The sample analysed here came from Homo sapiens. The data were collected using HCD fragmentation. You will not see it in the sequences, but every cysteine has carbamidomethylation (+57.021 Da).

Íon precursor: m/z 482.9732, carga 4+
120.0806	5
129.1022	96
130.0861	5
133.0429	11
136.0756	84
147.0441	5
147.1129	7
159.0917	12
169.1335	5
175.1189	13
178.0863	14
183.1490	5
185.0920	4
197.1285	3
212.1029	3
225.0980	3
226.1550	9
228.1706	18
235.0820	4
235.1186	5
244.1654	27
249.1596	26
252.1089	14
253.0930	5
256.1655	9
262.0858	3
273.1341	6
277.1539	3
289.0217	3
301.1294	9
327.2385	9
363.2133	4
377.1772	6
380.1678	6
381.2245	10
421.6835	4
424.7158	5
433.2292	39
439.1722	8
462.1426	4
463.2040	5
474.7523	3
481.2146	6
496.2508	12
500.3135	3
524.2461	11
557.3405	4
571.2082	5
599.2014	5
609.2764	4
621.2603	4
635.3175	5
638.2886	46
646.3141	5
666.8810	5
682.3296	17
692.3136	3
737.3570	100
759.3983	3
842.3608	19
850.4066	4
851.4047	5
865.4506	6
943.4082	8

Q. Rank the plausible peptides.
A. YINHQTQTTCWDHPK
Match confidence: secure

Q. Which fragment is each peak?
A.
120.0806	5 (?)
129.1022	96 (y1-H2O)
130.0861	5 (y1-NH3)
133.0429	11 (imm(C(cam)))
136.0756	84 (imm(Y))
147.0441	5 (?)
147.1129	7 (y1)
159.0917	12 (imm(W))
169.1335	5 (?)
175.1189	13 (?)
178.0863	14 (?)
183.1490	5 (?)
185.0920	4 (?)
197.1285	3 (?)
212.1029	3 (?)
225.0980	3 (?)
226.1550	9 (y2-H2O)
228.1706	18 (?)
235.0820	4 (?)
235.1186	5 (?)
244.1654	27 (y2)
249.1596	26 (a2)
252.1089	14 (?)
253.0930	5 (?)
256.1655	9 (?)
262.0858	3 (?)
273.1341	6 (?)
277.1539	3 (b2)
289.0217	3 (?)
301.1294	9 (?)
327.2385	9 (?)
363.2133	4 (y3-H2O)
377.1772	6 (?)
380.1678	6 (int. NHQ)
381.2245	10 (y3)
421.6835	4 (y6++)
424.7158	5 (?)
433.2292	39 (?)
439.1722	8 (int. WDH)
462.1426	4 (int. CWD)
463.2040	5 (y7-H2O++)
474.7523	3 (?)
481.2146	6 (int. NHQT)
496.2508	12 (y4)
500.3135	3 (?)
524.2461	11 (?)
557.3405	4 (?)
571.2082	5 (?)
599.2014	5 (int. CWDH)
609.2764	4 (?)
621.2603	4 (?)
635.3175	5 (?)
638.2886	46 (?)
646.3141	5 (?)
666.8810	5 (?)
682.3296	17 (y5)
692.3136	3 (y11-H2O++)
737.3570	100 (?)
759.3983	3 (?)
842.3608	19 (y6)
850.4066	4 (?)
851.4047	5 (?)
865.4506	6 (?)
943.4082	8 (y7)

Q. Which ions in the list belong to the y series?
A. y1, y2, y3, y4, y5, y6 and y7.

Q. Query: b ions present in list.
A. b2.

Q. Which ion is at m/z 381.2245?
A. The peak at m/z 381.2245 is the ion y3, which here means the last 3 residues (HPK), charge 1+.

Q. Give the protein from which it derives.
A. Utrophin (UTRN, P46939), residues 2830 to 2844.